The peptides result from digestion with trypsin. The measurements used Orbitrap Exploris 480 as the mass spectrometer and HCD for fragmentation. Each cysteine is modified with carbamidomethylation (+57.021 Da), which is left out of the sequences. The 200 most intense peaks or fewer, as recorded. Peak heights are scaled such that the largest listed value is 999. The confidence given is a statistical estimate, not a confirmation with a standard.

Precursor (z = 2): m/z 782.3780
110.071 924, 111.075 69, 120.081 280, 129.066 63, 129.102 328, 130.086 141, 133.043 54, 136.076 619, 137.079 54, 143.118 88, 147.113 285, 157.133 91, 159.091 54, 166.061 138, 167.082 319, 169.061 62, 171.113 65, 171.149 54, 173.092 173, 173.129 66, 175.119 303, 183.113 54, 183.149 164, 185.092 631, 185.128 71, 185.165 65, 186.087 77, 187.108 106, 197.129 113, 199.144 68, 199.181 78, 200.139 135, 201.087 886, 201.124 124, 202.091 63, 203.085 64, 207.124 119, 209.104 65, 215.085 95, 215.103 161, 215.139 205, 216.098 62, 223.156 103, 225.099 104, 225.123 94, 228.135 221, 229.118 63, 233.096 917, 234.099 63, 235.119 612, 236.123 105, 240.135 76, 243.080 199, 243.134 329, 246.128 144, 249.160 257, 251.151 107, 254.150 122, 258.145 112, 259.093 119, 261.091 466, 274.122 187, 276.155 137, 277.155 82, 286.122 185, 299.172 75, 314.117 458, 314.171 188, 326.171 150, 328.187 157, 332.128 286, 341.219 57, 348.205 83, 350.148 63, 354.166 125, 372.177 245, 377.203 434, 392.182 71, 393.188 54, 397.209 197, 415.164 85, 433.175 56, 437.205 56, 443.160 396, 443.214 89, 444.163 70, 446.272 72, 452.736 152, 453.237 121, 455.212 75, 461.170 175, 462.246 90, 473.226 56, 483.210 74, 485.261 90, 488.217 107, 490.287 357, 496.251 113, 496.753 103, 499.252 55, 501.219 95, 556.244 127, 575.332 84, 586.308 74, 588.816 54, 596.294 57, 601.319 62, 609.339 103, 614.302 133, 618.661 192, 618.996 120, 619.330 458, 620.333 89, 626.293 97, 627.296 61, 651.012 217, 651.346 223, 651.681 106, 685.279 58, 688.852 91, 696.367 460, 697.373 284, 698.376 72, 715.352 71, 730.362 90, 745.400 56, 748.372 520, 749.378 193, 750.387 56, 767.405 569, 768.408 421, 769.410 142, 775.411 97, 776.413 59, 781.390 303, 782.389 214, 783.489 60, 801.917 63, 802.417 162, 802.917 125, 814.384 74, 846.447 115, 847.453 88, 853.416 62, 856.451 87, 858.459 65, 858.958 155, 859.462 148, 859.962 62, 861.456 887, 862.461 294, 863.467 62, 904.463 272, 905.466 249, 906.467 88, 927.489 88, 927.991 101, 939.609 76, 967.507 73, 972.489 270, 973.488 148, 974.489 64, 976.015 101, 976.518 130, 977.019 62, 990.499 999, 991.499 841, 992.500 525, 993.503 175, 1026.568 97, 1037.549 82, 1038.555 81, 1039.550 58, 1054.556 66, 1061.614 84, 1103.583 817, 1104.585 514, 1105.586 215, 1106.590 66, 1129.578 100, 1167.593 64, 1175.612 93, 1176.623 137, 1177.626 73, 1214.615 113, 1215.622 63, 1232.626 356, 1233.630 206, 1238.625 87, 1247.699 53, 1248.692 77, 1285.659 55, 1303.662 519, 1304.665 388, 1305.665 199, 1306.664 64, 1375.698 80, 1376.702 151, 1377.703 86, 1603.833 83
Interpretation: EMAELELEELTEK, confident, 99%
Molecular formula: C66H110N14O27S
Calculated mass: 1562.7386 Da
Share of listed intensity explained: 34%
Bond coverage: 11 of 12
Order not shown by the fragments: E1-M2
Assignments:
| m/z | ion |
|---|---|
| 990.499 | y8 |
| 233.096 | a2 |
| 861.456 | y7 |
| 1103.583 | y9 |
| 748.372 | y6 |
| 1303.662 | y11 |
| 261.091 | b2 |
| 314.117 | b3-H2O |
| 619.330 | y5 |
| 377.203 | y3 |
| 443.160 | b4-H2O |
| 490.287 | y4 |
| 1232.626 | y10 |
| 129.102 | y1-H2O |
| 862.461 | y7+i |
| 332.128 | b3 |
| 147.113 | y1 |
| 972.489 | y8-H2O |
| 372.177 | ELE internal |
| 1233.630 | y10+i |
| 243.080 | b2-H2O |
| 749.378 | y6+i |
| 314.171 | AEL internal |
| 461.170 | b4 |
| 973.488 | y8-H2O+i |
| 130.086 | y1-NH3 |
| 276.155 | y2 |
| 556.244 | b5-H2O |
| 354.166 | ELE-H2O internal |
| 1214.615 | y10-H2O |
| 258.145 | y2-H2O |
| 501.219 | ELEE internal |
| 730.362 | y6-H2O |
| 485.261 | ELEL internal |
| 443.214 | AELE internal |
| 620.333 | y5+i |
| 444.163 | b4-H2O+i |
| 974.489 | y8-H2O+2i |
| 1215.622 | y10-H2O+i |
| 234.099 | a2+i |
| 601.319 | y5-H2O |
| 863.467 | y7+2i |
| 433.175 | a4 |
| 750.387 | y6+2i |
| 473.226 | EELT internal |
| 1285.659 | y11-H2O |
Further peaks fit a co-eluting peptide: IYDPHINIAEAISHASYTVAR (3+), giving y1 175.119, b2 277.155, b3 392.182, y4 446.272, y5 609.339, b5 626.293, y6 696.367, y7 767.405, b7 853.416, y8 904.463, y9 991.499, y10 1104.585, y11 1175.612, y12 1304.665, y13 1375.698